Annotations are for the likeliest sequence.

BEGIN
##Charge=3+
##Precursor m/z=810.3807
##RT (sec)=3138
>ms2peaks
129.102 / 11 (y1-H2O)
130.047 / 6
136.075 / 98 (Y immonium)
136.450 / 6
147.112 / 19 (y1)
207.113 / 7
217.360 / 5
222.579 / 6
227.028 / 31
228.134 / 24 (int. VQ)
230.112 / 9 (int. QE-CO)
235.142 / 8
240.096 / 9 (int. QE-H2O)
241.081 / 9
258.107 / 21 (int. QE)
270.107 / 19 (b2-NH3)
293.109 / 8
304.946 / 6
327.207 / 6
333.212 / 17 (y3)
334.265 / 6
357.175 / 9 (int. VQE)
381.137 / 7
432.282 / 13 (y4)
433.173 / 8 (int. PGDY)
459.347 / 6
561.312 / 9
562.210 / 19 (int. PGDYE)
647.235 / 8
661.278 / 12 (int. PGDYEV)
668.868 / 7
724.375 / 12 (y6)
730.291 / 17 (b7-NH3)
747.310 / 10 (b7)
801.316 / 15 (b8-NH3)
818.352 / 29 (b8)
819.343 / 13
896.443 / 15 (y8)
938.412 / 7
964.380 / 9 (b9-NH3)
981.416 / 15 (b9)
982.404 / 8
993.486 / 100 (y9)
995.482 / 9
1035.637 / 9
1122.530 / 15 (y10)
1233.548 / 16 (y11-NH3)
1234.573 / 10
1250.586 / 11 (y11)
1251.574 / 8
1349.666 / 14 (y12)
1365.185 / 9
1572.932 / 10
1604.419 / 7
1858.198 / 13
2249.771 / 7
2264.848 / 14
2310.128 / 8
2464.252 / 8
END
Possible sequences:
1. (+43.01)-KDGSC(+57.02)GVAYVVQEPGDYEVSVK - 70%
2. K(+43.01)DGSC(+57.02)GVAYVVQEPGDYEVSVK - 15%
From protein: Filamin-A (FLNA, P21333); Protein's organism: Homo sapiens

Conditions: Sample species: Homo sapiens. Sample conditions: strain: HepG2-NTCP-K7; material: cell extract; time: 5 min; extract: streptavidin bead pull-down, urea elution. Enzyme: trypsin. For these measurements the instrument was Orbitrap Exploris 480 and fragmentation was done by HCD.